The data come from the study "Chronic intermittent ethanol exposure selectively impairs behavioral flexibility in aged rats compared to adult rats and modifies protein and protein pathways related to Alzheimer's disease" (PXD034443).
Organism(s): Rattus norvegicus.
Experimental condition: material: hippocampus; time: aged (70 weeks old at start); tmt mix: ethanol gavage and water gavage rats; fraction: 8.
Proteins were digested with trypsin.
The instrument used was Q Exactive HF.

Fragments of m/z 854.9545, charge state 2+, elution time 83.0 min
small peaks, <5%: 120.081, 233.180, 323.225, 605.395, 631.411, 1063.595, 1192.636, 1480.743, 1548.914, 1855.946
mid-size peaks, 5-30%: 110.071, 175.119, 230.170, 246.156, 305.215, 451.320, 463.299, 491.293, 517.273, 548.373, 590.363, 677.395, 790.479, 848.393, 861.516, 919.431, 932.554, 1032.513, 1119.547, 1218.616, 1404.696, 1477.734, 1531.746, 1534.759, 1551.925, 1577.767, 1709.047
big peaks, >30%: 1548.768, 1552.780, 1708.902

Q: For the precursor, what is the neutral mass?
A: It is 1707.894 Da, since (m/z − 1.00728) × 2 gives that value.

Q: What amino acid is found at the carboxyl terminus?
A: That is arginine (R).

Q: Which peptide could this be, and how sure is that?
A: (tmtpro)-WVSLAAMEAAEAR - high

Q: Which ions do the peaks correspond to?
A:
- p, 1708.902
- y_12, 1218.616
- y_11, 1119.547
- b_1, 491.293
- y_2, 246.156
- b_5, 861.516
- whole tag, 305.215
- y_5, 517.273
- y_1, 175.119
- b_6, 932.554
- a_1, 463.299
- b_2, 590.363
- y_9, 919.431
- b_3, 677.395
- y_10, 1032.513
- b_4, 790.479
- y_8, 848.393
- b_8, 1192.636
- b_7, 1063.595

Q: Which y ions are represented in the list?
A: y1, y2, y5, y8, y9, y10, y11 and y12.

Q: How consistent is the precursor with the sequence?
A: The mass error is +0.3 ppm, as the calculated m/z is 854.9542.